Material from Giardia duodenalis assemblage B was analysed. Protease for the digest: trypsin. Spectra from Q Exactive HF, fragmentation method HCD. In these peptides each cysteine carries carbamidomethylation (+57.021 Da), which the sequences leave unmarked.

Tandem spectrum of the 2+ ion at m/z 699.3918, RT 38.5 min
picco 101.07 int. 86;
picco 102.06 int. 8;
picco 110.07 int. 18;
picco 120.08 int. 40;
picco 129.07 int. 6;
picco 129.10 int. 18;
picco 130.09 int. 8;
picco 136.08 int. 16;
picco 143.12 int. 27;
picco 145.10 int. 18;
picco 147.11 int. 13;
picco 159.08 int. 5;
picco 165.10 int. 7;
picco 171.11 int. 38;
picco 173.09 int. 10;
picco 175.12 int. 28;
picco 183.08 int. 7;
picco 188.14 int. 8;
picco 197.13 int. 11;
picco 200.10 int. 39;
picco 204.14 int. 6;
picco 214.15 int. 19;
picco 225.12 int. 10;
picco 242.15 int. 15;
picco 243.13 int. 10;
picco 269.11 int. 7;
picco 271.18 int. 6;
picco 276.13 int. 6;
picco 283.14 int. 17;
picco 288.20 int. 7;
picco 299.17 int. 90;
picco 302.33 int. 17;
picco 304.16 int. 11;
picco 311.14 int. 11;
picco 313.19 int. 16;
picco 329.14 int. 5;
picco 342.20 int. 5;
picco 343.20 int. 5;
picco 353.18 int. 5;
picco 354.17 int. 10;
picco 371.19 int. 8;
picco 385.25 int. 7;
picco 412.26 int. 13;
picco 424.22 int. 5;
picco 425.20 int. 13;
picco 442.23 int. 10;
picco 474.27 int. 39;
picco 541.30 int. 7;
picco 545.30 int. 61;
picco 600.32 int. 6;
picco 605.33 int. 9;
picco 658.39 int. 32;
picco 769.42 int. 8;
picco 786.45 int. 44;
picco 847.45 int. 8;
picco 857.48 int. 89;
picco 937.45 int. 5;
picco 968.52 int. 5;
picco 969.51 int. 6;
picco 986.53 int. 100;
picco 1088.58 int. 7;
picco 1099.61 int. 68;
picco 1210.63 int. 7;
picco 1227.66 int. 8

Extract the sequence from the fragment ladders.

The precursor ion at m/z 699.3918 carries charge 2+, so its neutral mass is 1396.769 Da.

The y ladder begins at 19.018 (water plus a proton) and is read from the C-terminus:
y1 175.12: +156.10 = R
y2 304.16: +129.04 = E
y4 474.27: +170.11 = possibly A + V, or G + L/I (order not shown)
y5 545.30: +71.03 = A
y6 658.39: +113.09 = L/I
y7 786.45: +128.06 = Q
y8 857.48: +71.03 = A
y9 986.53: +129.05 = E
y10 1099.61: +113.08 = L/I
Step from the last y ion to MH+: 298.17 = a stretch that the mass alone does not identify

b ladder as read from the N-terminus, with a proton (1.007) as the base:
b2 171.11: +170.10 = possibly A + V, or G + L/I (order not shown)
b3 299.17: +128.06 = Q
b4 412.26: +113.09 = L/I
b5 541.30: +129.04 = E

What the steps support is <170.10>QLEAQLA<170.11>ER; they leave the rest open. Leu and Ile weigh the same, so both are written L.

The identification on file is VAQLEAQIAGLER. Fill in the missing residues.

Gap 170.10 -> VA (170.106)
Gap 170.11 -> GL (170.106)
The peptide's calculated mass is 1396.767 Da.

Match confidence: 99%
Peak labels: 101.07 = immonium Q | 102.06 = immonium E | 129.07 = internal AG | 143.12 = a2 | 171.11 = b2 | 175.12 = y1 | 200.10 = internal AQ | 214.15 = internal QL-CO | 225.12 = internal LE-H2O | 242.15 = internal QL | 243.13 = internal LE | 271.18 = a3 | 299.17 = b3 | 304.16 = y2 | 311.14 = internal EAQ-H2O | 313.19 = internal AQL | 329.14 = internal EAQ | 353.18 = internal QLE-H2O | 371.19 = internal QLE | 412.26 = b4 | 442.23 = internal AQLE | 474.27 = y4 | 541.30 = b5 | 545.30 = y5 | 605.33 = y11-H2O++ | 658.39 = y6 | 769.42 = y7-NH3 | 786.45 = y7 | 857.48 = y8 | 968.52 = y9-H2O | 986.53 = y9 | 1099.61 = y10 | 1210.63 = y11-NH3